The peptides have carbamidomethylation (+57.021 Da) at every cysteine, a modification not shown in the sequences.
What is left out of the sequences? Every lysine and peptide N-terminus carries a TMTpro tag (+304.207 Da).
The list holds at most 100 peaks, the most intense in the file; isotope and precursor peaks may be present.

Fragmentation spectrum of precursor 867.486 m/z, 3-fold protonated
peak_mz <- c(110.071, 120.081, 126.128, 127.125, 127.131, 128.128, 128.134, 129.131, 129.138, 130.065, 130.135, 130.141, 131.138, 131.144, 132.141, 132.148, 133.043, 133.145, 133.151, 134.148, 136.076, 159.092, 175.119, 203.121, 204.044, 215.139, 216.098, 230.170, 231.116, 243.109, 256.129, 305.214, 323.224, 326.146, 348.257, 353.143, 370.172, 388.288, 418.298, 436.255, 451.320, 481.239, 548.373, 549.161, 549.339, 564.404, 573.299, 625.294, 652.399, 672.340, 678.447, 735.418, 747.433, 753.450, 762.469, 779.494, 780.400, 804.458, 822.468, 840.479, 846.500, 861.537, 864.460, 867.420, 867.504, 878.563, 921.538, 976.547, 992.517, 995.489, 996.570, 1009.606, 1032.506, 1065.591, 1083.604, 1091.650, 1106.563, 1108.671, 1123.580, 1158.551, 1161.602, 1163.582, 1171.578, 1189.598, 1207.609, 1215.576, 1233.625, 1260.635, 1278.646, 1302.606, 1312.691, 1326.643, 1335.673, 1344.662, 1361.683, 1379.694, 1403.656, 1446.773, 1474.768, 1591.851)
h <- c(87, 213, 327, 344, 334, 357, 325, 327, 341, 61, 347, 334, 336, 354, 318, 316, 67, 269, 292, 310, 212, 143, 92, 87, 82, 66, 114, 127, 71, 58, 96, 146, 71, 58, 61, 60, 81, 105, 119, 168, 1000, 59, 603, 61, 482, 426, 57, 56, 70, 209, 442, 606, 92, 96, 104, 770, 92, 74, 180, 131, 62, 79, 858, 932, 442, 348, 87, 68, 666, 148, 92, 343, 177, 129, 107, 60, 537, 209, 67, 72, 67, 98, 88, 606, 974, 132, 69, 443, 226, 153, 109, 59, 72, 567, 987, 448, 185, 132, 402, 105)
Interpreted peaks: 451.320 (y(1) +K), 564.404 (y(2) +L), 678.447 (y(3) +N), 779.494 (y(4) +T), 878.563 (y(5) +V), 1009.606 (y(6) +M), 1108.671 (y(7) +V), 436.255 (b(1) +M), 549.339 (b(2) +I), 735.418 (b(3) +W), 864.460 (b(4) +E), 992.517 (b(5) +Q), 1106.563 (b(6) +N), 1207.609 (b(7) +T), 1278.646 (b(8) +A), 1379.694 (b(9) +T), 1591.851 (b(11) +IV), 762.469 (y(4)-NH3), 861.537 (y(5)-NH3), 1091.650 (y(7)-NH3), 1189.598 (b(7)-H2O), 1260.635 (b(8)-H2O), 1361.683 (b(9)-H2O), 1474.768 (b(10)-H2O), 203.121 (int(VM-CO)), 215.139 (int(TI)), 216.098 (int(NT)), 231.116 (int(VM)), 243.109 (int(QN)), 159.092 (imm. W), 305.214 (whole tag), 126.128 (tag reporter), 127.125 (tag reporter), 127.131 (tag reporter), 128.128 (tag reporter), 128.134 (tag reporter), 129.131 (tag reporter), 129.138 (tag reporter), 130.135 (tag reporter), 130.141 (tag reporter), 131.138 (tag reporter), 131.144 (tag reporter), 132.141 (tag reporter), 132.148 (tag reporter), 133.145 (tag reporter), 133.151 (tag reporter), 134.148 (tag reporter)
Call: MIWEQNTATIVMVTNLK, 99%
Mods: only the fixed ones | Formula: C104[13C]14H196N24[15N]4O32S2 | Calculated monoisotopic mass: 2599.4363 Da | Bonds covered: 16 of 16 | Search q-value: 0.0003 | Order not shown by the fragments: none

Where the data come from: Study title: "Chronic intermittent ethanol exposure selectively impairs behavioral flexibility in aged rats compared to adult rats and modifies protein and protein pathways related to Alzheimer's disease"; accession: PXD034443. Species of origin: Rattus norvegicus. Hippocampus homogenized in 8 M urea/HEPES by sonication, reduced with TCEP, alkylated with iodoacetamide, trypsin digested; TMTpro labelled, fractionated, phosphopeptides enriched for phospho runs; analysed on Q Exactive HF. Sample conditions: material: hippocampus; time: young adult (8 weeks old at start); tmt mix: ethanol gavage and water gavage rats; fraction: 18. Digested with trypsin. The mass spectrometer was Q Exactive HF.